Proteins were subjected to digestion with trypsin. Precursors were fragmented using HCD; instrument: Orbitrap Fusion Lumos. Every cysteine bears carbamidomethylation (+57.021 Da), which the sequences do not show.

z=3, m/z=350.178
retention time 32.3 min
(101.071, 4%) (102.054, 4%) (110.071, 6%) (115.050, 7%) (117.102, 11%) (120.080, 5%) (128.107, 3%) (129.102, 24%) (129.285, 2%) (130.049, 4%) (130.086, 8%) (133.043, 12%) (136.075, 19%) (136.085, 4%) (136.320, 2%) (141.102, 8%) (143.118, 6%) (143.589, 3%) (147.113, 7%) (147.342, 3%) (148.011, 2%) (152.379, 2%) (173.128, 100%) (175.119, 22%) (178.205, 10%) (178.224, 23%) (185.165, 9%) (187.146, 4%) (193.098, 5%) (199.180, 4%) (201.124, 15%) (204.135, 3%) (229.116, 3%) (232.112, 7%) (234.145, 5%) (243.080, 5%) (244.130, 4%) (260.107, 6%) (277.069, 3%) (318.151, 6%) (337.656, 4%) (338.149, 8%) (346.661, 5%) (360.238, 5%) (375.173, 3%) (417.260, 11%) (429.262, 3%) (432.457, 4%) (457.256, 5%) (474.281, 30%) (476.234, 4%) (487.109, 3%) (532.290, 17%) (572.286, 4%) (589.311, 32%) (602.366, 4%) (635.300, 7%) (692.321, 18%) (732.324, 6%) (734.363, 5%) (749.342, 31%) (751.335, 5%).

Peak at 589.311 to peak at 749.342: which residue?
The gap is 160.031, which matches cysteine (C) with carbamidomethylation, residue mass 160.031.

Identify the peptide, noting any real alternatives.
SLVCDGK(gg)R
Conf.: secure, 99%

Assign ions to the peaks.
a2 at 173.128, y4 at 589.311, y5 at 749.342, y3 at 474.281, y1 at 175.119, b2 at 201.124, imm(C(cam)) at 133.043, y2 at 417.260, internal VC-CO at 232.112, internal VC at 260.107, y5-NH3 at 732.324, y3-NH3 at 457.256, y4-NH3 at 572.286, y5^2 at 375.173

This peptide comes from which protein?
Short transient receptor potential channel 4-associated protein (TRPC4AP, Q8TEL6), residues 505 to 512.

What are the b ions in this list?
b2.